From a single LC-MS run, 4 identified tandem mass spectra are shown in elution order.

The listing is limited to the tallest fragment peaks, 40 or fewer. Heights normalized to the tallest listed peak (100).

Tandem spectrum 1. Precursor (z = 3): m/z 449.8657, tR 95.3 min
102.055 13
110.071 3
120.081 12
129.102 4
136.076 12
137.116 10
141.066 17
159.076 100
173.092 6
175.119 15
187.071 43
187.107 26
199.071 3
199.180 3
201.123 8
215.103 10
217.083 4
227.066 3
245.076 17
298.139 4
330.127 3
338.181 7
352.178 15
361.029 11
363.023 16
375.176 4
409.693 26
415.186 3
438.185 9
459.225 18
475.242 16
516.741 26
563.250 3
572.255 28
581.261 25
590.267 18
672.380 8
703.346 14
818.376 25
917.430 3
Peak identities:
102.055: imm E
110.071: imm H
136.076: imm Y
159.076: a2
175.119: y1
187.071: b2
187.107: int. DV-CO
215.103: int. DV
217.083: int. ED-CO
227.066: int. ED-H2O
245.076: int. ED
330.127: int. DVD
338.181: y2
352.178: y5(2+)
409.693: y6(2+)
459.225: y7(2+)
475.242: y3
516.741: y8(2+)
572.255: y9-H2O(2+)
581.261: y9(2+)
590.267: y4
703.346: y5
818.376: y6
917.430: y7
Ranked matches:
1. DAEDVDLN(+0.98)HYR: 99%
Calculated mass: 1346.5739 Da

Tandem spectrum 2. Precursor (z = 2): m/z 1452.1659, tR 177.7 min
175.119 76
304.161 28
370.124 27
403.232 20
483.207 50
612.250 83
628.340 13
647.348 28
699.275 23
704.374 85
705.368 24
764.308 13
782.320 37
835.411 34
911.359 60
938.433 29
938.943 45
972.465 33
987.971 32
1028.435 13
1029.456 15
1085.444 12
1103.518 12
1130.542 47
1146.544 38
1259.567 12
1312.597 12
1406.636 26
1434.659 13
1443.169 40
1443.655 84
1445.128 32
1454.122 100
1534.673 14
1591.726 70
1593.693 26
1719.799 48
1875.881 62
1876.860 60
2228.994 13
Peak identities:
175.119: y1
304.161: y2
370.124: b3
403.232: y3
483.207: b4
612.250: b5
647.348: y5
699.275: b6
704.374: y6
782.320: b7-H2O
835.411: y7
911.359: b8-H2O
938.433: y18(2+)
938.943: y18(2+) 13C
972.465: y8
987.971: y19(2+)
1028.435: b9
1085.444: b10
1130.542: y10
1146.544: y22(2+)
1259.567: y11
1312.597: b12
1406.636: y12
1443.169: precursor-H2O(2+)
1443.655: precursor-NH3(2+)
1591.726: y15
1719.799: y16
1875.881: y18
Ranked matches:
1. (-17.03)-QEELESTEVGVQGGAFEGTHMGPFVER: 99%
Calculated mass: 2902.3080 Da

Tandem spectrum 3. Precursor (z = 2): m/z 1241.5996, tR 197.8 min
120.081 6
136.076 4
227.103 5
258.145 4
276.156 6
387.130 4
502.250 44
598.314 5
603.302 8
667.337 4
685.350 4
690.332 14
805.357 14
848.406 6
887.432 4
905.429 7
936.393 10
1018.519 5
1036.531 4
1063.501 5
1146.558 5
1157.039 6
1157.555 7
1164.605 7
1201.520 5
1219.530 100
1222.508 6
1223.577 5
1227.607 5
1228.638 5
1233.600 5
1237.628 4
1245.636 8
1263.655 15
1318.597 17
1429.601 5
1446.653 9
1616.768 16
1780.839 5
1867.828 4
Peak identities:
136.076: imm Y
227.103: int. PE
258.145: y2-H2O
276.156: y2
502.250: y4
598.314: b7-H2O
603.302: y5
685.350: b8-H2O
690.332: y6
805.357: y7
848.406: b9-H2O
905.429: b10-H2O
936.393: y8
1018.519: b11-H2O
1036.531: b11
1164.605: b12
1201.520: y10-H2O
1219.530: y10
1245.636: b13-H2O
1263.655: b13
1318.597: y11
1446.653: y12
1616.768: y14
Ranked matches:
1. LSLGTGSSYGLQVPWMDSTPEEK: 90%
Calculated mass: 2481.1734 Da

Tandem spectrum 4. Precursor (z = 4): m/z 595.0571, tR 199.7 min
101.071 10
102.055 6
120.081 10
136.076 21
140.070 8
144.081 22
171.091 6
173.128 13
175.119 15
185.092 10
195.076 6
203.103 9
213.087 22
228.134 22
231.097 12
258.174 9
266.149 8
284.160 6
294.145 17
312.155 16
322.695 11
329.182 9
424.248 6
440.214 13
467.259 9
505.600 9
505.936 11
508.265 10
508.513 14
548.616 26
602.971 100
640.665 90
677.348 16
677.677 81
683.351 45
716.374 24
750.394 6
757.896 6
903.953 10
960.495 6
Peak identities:
101.071: imm Q
102.055: a1
136.076: imm Y
175.119: y1
203.103: a2
213.087: b2-H2O
228.134: int. VQ
231.097: b2
258.174: y4(2+)
312.155: b3-H2O
322.695: y5(2+)
329.182: int. TVQ
424.248: y10(3+)
440.214: b4-H2O
467.259: y11(3+)
505.600: y12(3+)
505.936: y12(3+) 13C
548.616: y13(3+)
602.971: y14(3+)
640.665: y15(3+)
683.351: y16(3+)
716.374: y17(3+)
757.896: y12(2+)
903.953: y14(2+)
960.495: y15(2+)
Ranked matches:
1. ETVQLYEDEVRELEEALRR: 99%
Calculated mass: 2376.1921 Da

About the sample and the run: Sample: Homo sapiens. The study characterizes the proteome of gland-confined prostate tumors and adjacent non-malignant prostate tissue from FFPE radical prostatectomy specimens. Each sample was mixed with a super-SILAC reference standard and fractionated before LC-MS/MS; this part holds fractions of a few individual samples. The sample: material: FFPE prostate tissue; method: super-SILAC spike-in, SAX fractionation, Q Exactive. Cleavage enzyme: trypsin. Note that fragmentation was by HCD.